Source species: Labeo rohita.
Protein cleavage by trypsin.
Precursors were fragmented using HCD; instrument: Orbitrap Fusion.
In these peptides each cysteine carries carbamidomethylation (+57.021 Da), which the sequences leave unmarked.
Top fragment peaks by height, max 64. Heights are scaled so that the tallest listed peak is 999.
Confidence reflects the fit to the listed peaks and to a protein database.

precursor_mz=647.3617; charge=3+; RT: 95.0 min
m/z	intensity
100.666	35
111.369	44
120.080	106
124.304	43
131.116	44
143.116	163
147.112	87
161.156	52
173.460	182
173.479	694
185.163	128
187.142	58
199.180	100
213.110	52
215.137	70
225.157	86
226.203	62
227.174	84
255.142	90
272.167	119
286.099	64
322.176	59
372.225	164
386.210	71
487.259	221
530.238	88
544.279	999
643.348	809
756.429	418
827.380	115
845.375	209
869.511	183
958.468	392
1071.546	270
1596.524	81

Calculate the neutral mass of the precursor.
(m/z − 1.00728) × 3 = 1939.063 Da.

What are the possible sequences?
{"ITGIEESDLLLLVGTNPR": "99%"}

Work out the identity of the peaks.
272.167 (y2); 386.210 (y3); 487.259 (y4); 544.279 (y5); 643.348 (y6); 322.176 (y6 2+); 756.429 (y7); 869.511 (y8); 215.137 (b2); 845.375 (b8); 958.468 (b9); 1071.546 (b10); 255.142 (y2-NH3); 827.380 (b8-H2O); 187.142 (a2); 199.180 (int LL-CO); 227.174 (int LL)

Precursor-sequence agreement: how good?
Expected m/z 647.3615; deviation +0.3 ppm.

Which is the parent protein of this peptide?
INO80 complex subunit D-B (H4Q32_011870, A0ABQ8MKQ0), residues 350 to 367; number of other genes with the same peptide: 1.

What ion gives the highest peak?
m/z 544.279 corresponds to y5, i.e. the last 5 residues (GTNPR), charge 1+.